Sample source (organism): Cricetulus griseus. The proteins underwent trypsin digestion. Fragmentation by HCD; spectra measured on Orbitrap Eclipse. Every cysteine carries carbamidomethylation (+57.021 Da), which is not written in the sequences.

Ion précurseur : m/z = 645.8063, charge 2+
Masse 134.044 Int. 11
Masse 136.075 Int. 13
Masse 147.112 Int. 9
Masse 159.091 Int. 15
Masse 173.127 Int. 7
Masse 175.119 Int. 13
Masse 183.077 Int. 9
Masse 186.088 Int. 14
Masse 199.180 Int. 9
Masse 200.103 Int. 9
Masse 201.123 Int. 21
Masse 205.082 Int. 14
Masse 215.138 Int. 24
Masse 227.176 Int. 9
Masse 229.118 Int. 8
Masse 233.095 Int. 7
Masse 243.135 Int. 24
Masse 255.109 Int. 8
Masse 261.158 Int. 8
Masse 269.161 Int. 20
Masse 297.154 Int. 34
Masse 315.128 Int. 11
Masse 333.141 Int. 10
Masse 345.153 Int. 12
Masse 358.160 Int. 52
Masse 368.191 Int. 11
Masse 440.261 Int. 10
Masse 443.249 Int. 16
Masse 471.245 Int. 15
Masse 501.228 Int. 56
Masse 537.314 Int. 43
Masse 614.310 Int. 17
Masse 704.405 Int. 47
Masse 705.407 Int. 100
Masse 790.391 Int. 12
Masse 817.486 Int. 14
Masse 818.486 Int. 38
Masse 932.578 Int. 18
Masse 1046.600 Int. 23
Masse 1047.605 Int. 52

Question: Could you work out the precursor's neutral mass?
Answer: 1289.598 Da, calculated as (m/z − 1.00728) × 2.

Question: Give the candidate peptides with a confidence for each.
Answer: GQSAWFLPAQAD, 0.99

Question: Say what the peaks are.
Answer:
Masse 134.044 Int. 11 [y1]
Masse 136.075 Int. 13 [?]
Masse 147.112 Int. 9 [?]
Masse 159.091 Int. 15 [imm(W)]
Masse 173.127 Int. 7 [?]
Masse 175.119 Int. 13 [?]
Masse 183.077 Int. 9 [?]
Masse 186.088 Int. 14 [b2]
Masse 199.180 Int. 9 [?]
Masse 200.103 Int. 9 [?]
Masse 201.123 Int. 21 [?]
Masse 205.082 Int. 14 [y2]
Masse 215.138 Int. 24 [?]
Masse 227.176 Int. 9 [?]
Masse 229.118 Int. 8 [?]
Masse 233.095 Int. 7 [?]
Masse 243.135 Int. 24 [?]
Masse 255.109 Int. 8 [b3-H2O]
Masse 261.158 Int. 8 [?]
Masse 269.161 Int. 20 [?]
Masse 297.154 Int. 34 [int. PAQ]
Masse 315.128 Int. 11 [y3-H2O]
Masse 333.141 Int. 10 [y3]
Masse 345.153 Int. 12 [int. SAW]
Masse 358.160 Int. 52 [?]
Masse 368.191 Int. 11 [int. PAQA]
Masse 440.261 Int. 10 [?]
Masse 443.249 Int. 16 [?]
Masse 471.245 Int. 15 [?]
Masse 501.228 Int. 56 [y5]
Masse 537.314 Int. 43 [?]
Masse 614.310 Int. 17 [y6]
Masse 704.405 Int. 47 [?]
Masse 705.407 Int. 100 [?]
Masse 790.391 Int. 12 [b7]
Masse 817.486 Int. 14 [?]
Masse 818.486 Int. 38 [?]
Masse 932.578 Int. 18 [?]
Masse 1046.600 Int. 23 [?]
Masse 1047.605 Int. 52 [?]

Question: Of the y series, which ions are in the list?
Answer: y1, y2, y3, y5 and y6.

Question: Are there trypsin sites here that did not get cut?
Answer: None were missed.